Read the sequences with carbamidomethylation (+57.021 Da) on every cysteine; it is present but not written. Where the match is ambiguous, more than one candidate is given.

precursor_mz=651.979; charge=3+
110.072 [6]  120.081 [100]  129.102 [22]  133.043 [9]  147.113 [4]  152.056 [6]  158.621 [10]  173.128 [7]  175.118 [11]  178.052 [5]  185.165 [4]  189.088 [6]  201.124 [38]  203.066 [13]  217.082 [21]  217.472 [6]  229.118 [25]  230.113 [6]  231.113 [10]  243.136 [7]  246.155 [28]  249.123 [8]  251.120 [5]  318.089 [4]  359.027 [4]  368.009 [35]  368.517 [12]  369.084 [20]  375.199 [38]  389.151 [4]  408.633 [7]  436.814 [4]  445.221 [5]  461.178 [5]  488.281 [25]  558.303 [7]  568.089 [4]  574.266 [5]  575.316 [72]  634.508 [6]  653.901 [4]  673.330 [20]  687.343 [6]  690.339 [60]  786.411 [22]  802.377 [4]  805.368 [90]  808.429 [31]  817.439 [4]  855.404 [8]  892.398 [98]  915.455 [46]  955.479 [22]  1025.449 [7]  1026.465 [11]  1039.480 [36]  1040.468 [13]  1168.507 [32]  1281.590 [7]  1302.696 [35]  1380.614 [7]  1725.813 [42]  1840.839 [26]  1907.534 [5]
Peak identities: y1+ at 175.118, y2+ at 246.155, y3+ at 375.199, y4+ at 488.281, y5+ at 575.316, y6+ at 690.339, y7+ at 805.368, y8+ at 892.398, y9+ at 1039.480, y10+ at 1168.507, y11+ at 1281.590, y15+ at 1725.813, y16+ at 1840.839, b2+ at 229.118, b3+ at 389.151, b5+ at 574.266, b6+ at 673.330, b7+ at 786.411, b8+ at 915.455, a2+ at 201.124, int(SD) at 203.066, int(CGKV) at 445.221, int(DCGK) at 461.178, immonium F at 120.081, immonium C(cam) at 133.043
Peptide: LDCGKVIEFSDDSIEAR
How sure: 99%
Other possibilities: n/a
PTMs: only the fixed ones; Formula: C82H132N22O31S; Species: Escherichia coli; Observed mass: 1952.915 Da; Specificity: one end was not made by the enzyme; Stretches of unproven order: G4-K5

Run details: Derived from Escherichia coli. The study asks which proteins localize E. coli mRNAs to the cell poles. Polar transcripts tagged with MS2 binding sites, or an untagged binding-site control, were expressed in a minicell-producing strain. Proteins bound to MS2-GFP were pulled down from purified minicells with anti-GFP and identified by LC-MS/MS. Experimental condition: strain: chi1488 (minicell-producing); material: minicells (cell poles); extract: anti-GFP pull-down of MS2-GFP-bound RNA, on-bead tryptic digest. The proteins underwent trypsin digestion. Spectra were acquired on Q Exactive Plus. Fragment m/z values are singly charged equivalents where a charge could be assigned, and as recorded otherwise.